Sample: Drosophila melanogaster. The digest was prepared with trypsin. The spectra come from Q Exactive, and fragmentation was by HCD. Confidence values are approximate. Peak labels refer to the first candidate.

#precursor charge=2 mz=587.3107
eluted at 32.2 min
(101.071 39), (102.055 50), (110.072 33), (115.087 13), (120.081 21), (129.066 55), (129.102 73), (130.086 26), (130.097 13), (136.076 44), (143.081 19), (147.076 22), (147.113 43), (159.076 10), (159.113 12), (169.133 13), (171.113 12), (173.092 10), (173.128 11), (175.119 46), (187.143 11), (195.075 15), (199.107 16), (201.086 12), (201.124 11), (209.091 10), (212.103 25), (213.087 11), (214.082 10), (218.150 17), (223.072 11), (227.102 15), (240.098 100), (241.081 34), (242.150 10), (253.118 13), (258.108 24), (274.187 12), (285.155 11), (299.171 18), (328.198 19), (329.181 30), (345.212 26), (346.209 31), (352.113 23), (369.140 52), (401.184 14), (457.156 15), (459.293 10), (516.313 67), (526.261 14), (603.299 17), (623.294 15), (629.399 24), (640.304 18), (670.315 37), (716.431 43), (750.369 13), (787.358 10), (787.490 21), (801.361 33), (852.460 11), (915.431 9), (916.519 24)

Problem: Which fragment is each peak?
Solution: 101.07 Q immonium, 102.06 a1, 129.10 y1-H2O, 130.09 y1-NH3, 147.11 y1, 201.12 y2-NH3, 218.15 y2, 240.10 b2-H2O, 241.08 b2-NH3, 258.11 b2, 299.17 int GIQ, 328.20 y3-H2O, 329.18 y3-NH3, 346.21 y3, 369.14 b3-H2O, 459.29 y4, 516.31 y5, 629.40 y6, 716.43 y7, 916.52 y9

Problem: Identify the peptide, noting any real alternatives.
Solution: EQEASIGIQAK - 99%

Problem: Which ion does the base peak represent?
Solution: The ion b2-H2O gives the peak at m/z 240.098; it corresponds to the first 2 residues (EQ), charge 1+ after loss of water.

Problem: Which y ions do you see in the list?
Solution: y1, y2, y3, y4, y5, y6, y7 and y9.